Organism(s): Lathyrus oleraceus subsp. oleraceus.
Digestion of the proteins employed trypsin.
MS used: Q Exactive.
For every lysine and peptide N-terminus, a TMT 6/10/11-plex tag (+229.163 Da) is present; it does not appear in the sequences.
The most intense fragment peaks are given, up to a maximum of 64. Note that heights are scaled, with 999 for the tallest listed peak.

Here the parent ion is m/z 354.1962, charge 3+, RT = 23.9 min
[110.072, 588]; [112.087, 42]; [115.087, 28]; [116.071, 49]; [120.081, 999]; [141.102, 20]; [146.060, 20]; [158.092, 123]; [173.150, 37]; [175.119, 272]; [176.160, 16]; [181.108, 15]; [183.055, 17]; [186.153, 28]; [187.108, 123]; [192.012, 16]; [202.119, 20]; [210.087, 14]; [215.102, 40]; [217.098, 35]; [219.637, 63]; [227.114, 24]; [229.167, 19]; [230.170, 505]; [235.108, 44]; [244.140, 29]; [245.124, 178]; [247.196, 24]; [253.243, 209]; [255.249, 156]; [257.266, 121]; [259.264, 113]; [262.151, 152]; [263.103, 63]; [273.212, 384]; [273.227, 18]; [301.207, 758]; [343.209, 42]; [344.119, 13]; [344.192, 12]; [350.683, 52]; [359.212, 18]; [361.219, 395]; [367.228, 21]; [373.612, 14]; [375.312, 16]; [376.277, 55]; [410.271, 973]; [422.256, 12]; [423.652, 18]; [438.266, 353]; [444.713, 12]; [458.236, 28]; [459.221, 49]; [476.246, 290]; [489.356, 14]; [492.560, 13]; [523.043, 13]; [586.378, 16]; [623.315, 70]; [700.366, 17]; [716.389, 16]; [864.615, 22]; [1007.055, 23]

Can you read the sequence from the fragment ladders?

The precursor ion at m/z 354.1962 carries charge 3+, so its neutral mass is 1059.567 Da.

Take water plus a proton (19.018) as the start and read the y series from the C-terminus:
y1 175.119: +156.101 = R
y2 262.151: +87.032 = S
y3 361.219: +99.068 = V
y4 476.246: +115.027 = D
y5 623.315: +147.069 = F
From the final y ion to the whole peptide (MH+): 437.26 = a gap that may be A + H, after taking off the terminal +229.16 (this step gives no order)

b series, read from the N-terminus, beginning at a proton (1.007):
b1 301.207: +300.200 = A with the terminal +229.16
b2 438.266: +137.059 = H
b4 700.366: +262.100 = a gap that may be D + F, or M + M (this step gives no order)
Final b -> MH+ less water: 342.20 = a gap that may be R + W (this step gives no order)

Matched peptide: AHFDVSR. Calculated mass: 1059.566 Da.

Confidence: confident
Labelled peaks: y1+ 175.12, y2+ 262.15, y3+ 361.22, y4+ 476.25, y5+ 623.32, b1+ 301.21, b2+ 438.27, b2++ 219.64, b4+ 700.37, b4++ 350.68, y1-NH3+ 158.09, y2-H2O+ 244.14, y2-NH3+ 245.12, y3-H2O+ 343.21, y3-NH3+ 344.19, y4-H2O+ 458.24, y4-NH3+ 459.22, a1+ 273.21, a2+ 410.27, int. VS 187.11, int. DV 215.10, int. FD-CO 235.11, int. FD 263.10, immonium H 110.07, immonium R-NH3 112.09, immonium F 120.08, cleaved tag 230.17